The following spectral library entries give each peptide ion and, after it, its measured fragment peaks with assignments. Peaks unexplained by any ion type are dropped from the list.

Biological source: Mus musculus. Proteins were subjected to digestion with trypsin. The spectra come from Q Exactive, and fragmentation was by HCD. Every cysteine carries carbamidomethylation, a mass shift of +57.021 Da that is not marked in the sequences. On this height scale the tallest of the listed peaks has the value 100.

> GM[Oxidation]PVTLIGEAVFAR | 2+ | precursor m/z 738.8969
- 120.081: 47 = Imm-F
- 169.133: 75 = int(PV-CO)
- 173.128: 6 = int(VT-CO)
- 175.119: 19 = y1
- 197.129: 34 = int(PV)
- 201.123: 7 = int(VT)
- 205.064: 31 = b2
- 280.164: 7 = int(PVT-H2O)
- 298.176: 18 = int(PVT)
- 337.188: 7 = b4-CH4SO
- 401.186: 14 = b4
- 411.259: 26 = int(PVTL)
- 524.342: 5 = int(PVTLI)
- 563.329: 16 = y5
- 627.863: 12 = y12-H2O^2+
- 636.864: 21 = y12^2+
- 692.368: 11 = y6
- 706.896: 5 = p-CH4SO^2+
- 749.392: 100 = y7
- 862.477: 75 = y8
- 975.561: 37 = y9
- 1076.608: 94 = y10
- 1272.729: 59 = y12
Confidence: 99%